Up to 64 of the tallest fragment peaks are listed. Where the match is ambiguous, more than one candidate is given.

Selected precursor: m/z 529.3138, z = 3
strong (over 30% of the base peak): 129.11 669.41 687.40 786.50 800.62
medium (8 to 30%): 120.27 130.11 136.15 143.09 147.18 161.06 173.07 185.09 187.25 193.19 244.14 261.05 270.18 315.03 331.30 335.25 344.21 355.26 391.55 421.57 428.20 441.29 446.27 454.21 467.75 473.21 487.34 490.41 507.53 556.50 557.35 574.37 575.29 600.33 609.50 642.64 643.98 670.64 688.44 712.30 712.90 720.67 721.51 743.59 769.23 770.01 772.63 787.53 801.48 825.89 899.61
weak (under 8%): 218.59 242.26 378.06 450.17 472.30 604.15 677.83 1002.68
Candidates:
1. RLTTQSLVIQDALK	very high, 99%
PTMs: none | Theoretical neutral mass: 1584.9199 Da | Explained intensity: 47% | Cleavages seen: 8 of 13 | Measured neutral mass: 1584.920 Da
Annotated peaks:
a1 or y1-H2O	129.11
y1	147.18
b2	270.18
y3	331.30
b6(2+) or y6(2+)	344.21
b8-H2O(2+) or y8-H2O(2+)	441.29
y4	446.27
b4	472.30
y5-NH3	557.35
y5	574.37
y5 iso1	575.29
b5	600.33
b6-H2O or y6-H2O	669.41
y6 or b6	687.40
b13(2+)	720.67
y7	786.50
y7 iso1	787.53
b7	800.62
b7 iso1	801.48
y8 or b8	899.61

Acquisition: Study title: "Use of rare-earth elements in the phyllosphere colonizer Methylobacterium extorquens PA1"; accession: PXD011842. In terms of species, the sample is from Methylorubrum extorquens PA1. Recorded for this sample: strain: PA1; material: bacterial cells. Digestion protease: trypsin. MS2 spectra: HCD, acquired on Orbitrap Fusion. The fragment scans are low resolution (about ±0.5 m/z).